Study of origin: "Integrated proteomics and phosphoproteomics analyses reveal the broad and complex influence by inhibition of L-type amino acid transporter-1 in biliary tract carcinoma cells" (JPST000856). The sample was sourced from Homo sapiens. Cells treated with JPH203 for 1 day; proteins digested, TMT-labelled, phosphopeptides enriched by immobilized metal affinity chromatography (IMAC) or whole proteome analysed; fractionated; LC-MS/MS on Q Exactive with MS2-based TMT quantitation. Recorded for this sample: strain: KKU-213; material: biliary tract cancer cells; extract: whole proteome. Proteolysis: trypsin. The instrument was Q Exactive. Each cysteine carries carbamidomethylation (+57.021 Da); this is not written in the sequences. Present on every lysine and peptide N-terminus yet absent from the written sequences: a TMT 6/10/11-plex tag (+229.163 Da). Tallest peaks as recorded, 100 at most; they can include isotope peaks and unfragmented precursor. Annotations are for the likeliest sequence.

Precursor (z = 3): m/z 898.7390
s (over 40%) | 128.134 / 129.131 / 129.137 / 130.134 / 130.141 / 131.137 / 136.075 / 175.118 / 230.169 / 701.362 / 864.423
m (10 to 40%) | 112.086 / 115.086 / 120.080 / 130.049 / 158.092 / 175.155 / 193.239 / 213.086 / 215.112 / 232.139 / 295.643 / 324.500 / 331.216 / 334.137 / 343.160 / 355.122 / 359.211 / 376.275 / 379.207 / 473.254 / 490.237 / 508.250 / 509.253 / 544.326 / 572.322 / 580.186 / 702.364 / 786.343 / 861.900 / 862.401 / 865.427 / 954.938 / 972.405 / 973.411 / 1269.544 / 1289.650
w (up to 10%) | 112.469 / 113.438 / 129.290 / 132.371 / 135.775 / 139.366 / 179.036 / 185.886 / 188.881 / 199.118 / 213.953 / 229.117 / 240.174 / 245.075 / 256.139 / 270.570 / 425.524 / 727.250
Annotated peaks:
* 175.118 = y1
* 232.139 = y2
* 379.207 = y3
* 508.250 = y4
* 786.343 = y6
* 972.405 = y8
* 359.211 = b1
* 473.254 = b2
* 572.322 = b3
* 701.362 = b4
* 864.423 = b5
* 861.900 = b12++
* 954.938 = b14++
* 158.092 = y1-NH3
* 215.112 = y2-NH3
* 490.237 = y4-H2O
* 331.216 = a1
* 544.326 = a3
* 229.117 = internal VE
* 245.075 = internal DE
* 334.137 = internal EFG
* 343.160 = internal NVE
* 112.086 = R-NH3 immonium
* 120.080 = F immonium
* 136.075 = Y immonium
* 230.169 = cleaved tag
* 128.134 = tag reporter
* 129.131 = tag reporter
* 129.137 = tag reporter
* 130.134 = tag reporter
* 130.141 = tag reporter
* 131.137 = tag reporter
* 509.253 = y4 M+1
* 702.364 = b4 M+1
* 862.401 = b12++ M+1
* 865.427 = b5 M+1
* 973.411 = y8 M+1
Potential peptides:
- ENVEYIEREESDGEYDEFGR, 99%
Elemental formula: C112[13C]4H169N28[15N]O45
Calculated monoisotopic mass: 2693.1932 Da
Error: +0.7 ppm
Share of listed intensity explained: 81%
Cleavages seen: 11 of 19
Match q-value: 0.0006
From protein: Zinc finger Ran-binding domain-containing protein 2 (ZRANB2, O95218)
Protein's organism: Homo sapiens
Measured neutral mass: 2693.195 Da
Order not fixed by the main ion series: I6-D12, G13-E14, Y15-D16